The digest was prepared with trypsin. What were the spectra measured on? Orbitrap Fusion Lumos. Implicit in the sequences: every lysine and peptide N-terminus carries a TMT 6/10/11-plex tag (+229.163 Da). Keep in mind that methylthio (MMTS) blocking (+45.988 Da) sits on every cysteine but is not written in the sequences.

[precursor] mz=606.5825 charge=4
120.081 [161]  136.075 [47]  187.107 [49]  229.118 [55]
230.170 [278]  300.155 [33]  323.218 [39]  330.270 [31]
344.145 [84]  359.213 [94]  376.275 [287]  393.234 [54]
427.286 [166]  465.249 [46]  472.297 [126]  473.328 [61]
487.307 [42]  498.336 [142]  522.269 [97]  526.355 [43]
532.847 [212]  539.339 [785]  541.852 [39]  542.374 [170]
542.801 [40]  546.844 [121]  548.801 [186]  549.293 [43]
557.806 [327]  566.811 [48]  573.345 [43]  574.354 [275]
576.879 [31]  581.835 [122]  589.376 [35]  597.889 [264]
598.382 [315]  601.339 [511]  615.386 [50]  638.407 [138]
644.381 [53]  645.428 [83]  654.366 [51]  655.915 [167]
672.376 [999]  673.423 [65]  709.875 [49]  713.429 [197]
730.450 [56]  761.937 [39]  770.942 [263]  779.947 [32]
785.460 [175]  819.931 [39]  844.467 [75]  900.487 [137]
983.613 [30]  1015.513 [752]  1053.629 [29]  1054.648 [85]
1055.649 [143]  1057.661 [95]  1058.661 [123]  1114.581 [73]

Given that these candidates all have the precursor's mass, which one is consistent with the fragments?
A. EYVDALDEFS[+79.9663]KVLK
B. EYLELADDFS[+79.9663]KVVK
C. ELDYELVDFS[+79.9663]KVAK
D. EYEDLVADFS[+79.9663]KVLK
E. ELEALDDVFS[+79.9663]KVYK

E = ELEALDDVFS[+79.9663]KVYK.

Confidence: almost certain, 99%
Explained peaks:
672.376  b4
539.339  y2
1015.513  b7
601.339  b3
376.275  y1
230.170  cleaved tag
770.942  y9-H3PO4++
532.847  y5-H3PO4++
713.429  y8-H3PO4++
785.460  b5
655.915  y7-H3PO4++
120.081  Imm-F
498.336  y4++
638.407  y3
900.487  b6
472.297  b2
581.835  y5++
359.213  b1
344.145  internal-LDD
844.467  b11-H3PO4++
1114.581  b8
229.118  internal-LD
644.381  a4
654.366  b4-H2O
136.075  Imm-Y
573.345  a3
819.931  y9++
300.155  internal-ALD